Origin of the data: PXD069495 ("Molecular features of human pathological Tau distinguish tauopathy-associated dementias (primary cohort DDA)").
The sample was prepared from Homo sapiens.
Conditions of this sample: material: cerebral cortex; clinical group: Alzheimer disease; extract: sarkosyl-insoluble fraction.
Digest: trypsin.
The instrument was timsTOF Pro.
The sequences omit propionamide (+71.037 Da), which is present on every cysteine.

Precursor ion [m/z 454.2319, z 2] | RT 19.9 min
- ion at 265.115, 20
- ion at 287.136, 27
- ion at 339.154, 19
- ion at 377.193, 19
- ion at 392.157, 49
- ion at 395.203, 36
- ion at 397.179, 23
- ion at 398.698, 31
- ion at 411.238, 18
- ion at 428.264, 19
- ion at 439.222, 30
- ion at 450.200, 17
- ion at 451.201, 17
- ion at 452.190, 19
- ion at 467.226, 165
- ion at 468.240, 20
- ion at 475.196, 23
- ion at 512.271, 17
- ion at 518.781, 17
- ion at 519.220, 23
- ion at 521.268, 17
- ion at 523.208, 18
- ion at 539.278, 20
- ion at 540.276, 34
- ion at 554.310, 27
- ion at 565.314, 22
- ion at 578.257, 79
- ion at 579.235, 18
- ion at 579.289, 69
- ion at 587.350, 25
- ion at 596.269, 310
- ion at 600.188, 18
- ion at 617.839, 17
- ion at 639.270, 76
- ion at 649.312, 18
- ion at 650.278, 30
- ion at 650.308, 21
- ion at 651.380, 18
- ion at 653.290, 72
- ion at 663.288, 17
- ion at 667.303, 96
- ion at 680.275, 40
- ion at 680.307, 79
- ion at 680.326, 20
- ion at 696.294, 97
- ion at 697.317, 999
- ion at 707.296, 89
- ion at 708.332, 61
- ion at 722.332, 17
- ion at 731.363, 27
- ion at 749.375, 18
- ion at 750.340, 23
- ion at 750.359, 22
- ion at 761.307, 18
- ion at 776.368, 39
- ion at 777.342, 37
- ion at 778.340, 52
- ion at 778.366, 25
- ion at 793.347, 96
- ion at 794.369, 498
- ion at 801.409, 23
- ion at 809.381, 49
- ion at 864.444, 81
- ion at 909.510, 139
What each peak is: 467.226 -> y3, 596.269 -> y4, 697.317 -> y5, 794.369 -> y6, 287.136 -> y2-17, 450.200 -> y3-17, 578.257 -> y4-18, 579.235 -> y4-17, 680.275 -> y5-17, 776.368 -> y6-18, 777.342 -> y6-17
Candidate: LPTEYER
Probability correct: 99%
Modifications: none
Intensity explained: 53%
Cleavages seen: 4 of 6
Precursor neutral mass: 906.449 Da